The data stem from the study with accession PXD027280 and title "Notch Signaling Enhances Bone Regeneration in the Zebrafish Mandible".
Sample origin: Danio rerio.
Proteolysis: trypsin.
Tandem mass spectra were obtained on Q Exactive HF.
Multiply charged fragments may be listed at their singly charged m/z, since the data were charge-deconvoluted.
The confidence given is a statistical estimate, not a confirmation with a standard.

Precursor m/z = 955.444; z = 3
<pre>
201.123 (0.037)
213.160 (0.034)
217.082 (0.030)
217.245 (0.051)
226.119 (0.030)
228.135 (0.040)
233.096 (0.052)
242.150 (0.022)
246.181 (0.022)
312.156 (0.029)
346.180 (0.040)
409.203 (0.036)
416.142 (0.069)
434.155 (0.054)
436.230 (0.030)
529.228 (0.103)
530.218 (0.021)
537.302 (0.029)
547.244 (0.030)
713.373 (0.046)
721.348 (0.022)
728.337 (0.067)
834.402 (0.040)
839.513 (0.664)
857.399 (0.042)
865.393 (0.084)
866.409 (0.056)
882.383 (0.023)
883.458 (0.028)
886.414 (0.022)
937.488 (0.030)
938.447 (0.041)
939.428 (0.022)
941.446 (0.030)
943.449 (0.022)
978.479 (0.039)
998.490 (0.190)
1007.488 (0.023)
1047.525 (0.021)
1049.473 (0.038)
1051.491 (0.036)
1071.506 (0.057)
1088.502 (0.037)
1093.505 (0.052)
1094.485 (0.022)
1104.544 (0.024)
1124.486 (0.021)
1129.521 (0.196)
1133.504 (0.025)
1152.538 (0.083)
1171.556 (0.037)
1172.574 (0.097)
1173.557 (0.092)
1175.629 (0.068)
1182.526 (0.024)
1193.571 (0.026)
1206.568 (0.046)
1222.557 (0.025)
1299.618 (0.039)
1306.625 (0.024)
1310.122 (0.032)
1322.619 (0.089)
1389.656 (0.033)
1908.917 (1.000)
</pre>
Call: TMLVTHM[Oxidation]QDLQEVTQDLHYENFR 0.90
PTMs: oxidation on M7 | Chemical formula: C123H190N34O41S2 | Explained intensity: 11% | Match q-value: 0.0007 | Species: Danio rerio | Precursor neutral mass: 2863.310 Da | Order not fixed by the main ion series: T1-M2, V4-V13, T14-Q15, Y19-E20, N21-R23
Peak identities: 436.230 [y3]; 728.337 [y5]; 865.393 [y6]; 978.479 [y7]; 1093.505 [y8]; 1322.619 [y10]; 233.096 [b2]; 346.180 [b3]; 886.414 [b15++]